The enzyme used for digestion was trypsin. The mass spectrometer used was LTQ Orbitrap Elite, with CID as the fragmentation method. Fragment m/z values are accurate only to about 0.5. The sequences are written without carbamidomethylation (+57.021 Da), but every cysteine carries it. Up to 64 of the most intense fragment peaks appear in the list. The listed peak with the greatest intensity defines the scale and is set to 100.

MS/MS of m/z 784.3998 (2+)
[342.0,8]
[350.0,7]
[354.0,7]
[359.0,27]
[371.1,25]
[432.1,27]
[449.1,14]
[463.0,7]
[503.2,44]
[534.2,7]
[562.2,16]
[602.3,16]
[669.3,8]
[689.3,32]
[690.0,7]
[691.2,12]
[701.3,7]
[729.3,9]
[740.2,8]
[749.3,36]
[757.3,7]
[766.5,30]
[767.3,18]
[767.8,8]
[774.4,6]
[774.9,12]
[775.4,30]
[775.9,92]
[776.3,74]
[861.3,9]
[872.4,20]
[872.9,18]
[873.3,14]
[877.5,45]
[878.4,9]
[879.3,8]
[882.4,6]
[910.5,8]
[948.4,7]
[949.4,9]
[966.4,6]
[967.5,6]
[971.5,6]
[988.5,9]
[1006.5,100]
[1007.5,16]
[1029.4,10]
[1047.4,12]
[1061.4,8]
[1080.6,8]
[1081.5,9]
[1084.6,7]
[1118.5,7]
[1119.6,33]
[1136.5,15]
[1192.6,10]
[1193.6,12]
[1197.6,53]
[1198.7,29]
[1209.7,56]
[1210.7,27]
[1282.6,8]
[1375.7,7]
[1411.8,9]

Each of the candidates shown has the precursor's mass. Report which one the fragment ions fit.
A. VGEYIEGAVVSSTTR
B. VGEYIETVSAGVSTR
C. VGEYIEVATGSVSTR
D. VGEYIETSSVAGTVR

(D)
Counting the matched b and y ions gives 9 for A, 9 for B, 10 for C and 17 for D.

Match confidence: 0.99
Assigned peaks: y5 at 503.2, y6 at 602.3, y7 at 689.3, y8 at 776.3, y9 at 877.5, y10 at 1006.5, y11 at 1119.6, y12 at 1282.6, y13 at 1411.8, b4 at 449.1, b5 at 562.2, b6 at 691.2, b8 at 879.3, b9 at 966.4, b11 at 1136.5, b12 at 1193.6, y10-H2O at 988.5, b7-H2O at 774.4, b8-H2O at 861.3, b9-H2O at 948.4, b10-H2O at 1047.4, b11-H2O at 1118.5, b14-H2O at 1375.7, a5 at 534.2, y4 or b4-NH3 at 432.1, precursor-H2O(2+) at 775.4, y9+i at 878.4, y10+i at 1007.5